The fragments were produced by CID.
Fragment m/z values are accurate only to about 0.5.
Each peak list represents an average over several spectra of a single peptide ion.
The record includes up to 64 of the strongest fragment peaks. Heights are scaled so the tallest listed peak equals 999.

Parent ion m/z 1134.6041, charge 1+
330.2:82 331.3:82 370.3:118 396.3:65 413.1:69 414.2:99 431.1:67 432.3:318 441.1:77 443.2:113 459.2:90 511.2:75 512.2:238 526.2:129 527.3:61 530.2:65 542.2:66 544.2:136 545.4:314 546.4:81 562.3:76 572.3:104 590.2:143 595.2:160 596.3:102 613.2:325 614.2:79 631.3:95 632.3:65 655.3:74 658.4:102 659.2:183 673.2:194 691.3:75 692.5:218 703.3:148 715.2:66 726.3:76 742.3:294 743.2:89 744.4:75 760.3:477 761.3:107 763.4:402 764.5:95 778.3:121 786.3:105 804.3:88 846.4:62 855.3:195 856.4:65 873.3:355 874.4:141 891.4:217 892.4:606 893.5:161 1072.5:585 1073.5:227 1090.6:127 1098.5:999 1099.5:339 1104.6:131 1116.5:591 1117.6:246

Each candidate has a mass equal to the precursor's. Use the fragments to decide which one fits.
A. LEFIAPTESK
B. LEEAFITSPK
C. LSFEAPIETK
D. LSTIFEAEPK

B, sequence LEEAFITSPK. Matched b and y fragment ions: 2 for A, 11 for B, 1 for C and 3 for D.

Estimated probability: 99%
Peak assignments: 432.3 is y4, 545.4 is y5, 763.4 is y7, 892.4 is y8, 443.2 is b4, 590.2 is b5, 703.3 is b6, 804.3 is b7, 891.4 is b8, 414.2 is y4-H2O, 572.3 is b5-H2O, 786.3 is b7-H2O, 873.3 is b8-H2O, 1116.5 is p-H2O, 546.4 is y5 isotope, 764.5 is y7 isotope, 893.5 is y8 isotope